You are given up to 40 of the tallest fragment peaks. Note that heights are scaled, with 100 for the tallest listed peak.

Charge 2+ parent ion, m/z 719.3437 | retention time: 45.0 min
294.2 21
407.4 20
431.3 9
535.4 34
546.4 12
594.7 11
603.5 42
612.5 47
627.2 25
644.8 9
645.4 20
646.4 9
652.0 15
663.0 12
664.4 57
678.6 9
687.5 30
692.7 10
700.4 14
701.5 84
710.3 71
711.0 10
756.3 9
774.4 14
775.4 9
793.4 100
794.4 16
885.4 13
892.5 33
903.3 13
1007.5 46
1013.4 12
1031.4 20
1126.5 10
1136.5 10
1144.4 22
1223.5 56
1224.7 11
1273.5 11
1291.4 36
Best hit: LTSEDVEEQIM[Oxidation]K - confident, 99%
Elemental formula: C59H100N14O25S | Calculated monoisotopic mass: 1436.6705 Da | Mass error: +1.6 ppm | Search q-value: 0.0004 | Observed mass: 1436.673 Da | Residues whose order the peaks leave open: none
Assigned peaks:
y2	294.2
y3	407.4
y4	535.4
y5	664.4
y6	793.4
y7	892.5
y8	1007.5
y9	1136.5
y10	1223.5
y10^2	612.5
y11^2	663.0
b4	431.3
b5	546.4
b6	645.4
b7	774.4
b8	903.3
b9	1031.4
b10	1144.4
b11	1291.4
y10-18^2	603.5
b6-18	627.2
b7-18	756.3
b8-18	885.4
b9-18	1013.4
b10-18	1126.5
b11-18	1273.5
precursor-18^2	710.3
b6 M+1	646.4
b7 M+1	775.4
y6 M+1	794.4

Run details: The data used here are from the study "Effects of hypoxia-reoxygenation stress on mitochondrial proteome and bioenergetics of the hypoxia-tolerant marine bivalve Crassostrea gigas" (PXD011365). The analysed material came from Magallana gigas. The sample: material: gill mitochondria. Protein digestion was performed with trypsin. Fragmented using CID. The fragment scans are low resolution (about ±0.5 m/z).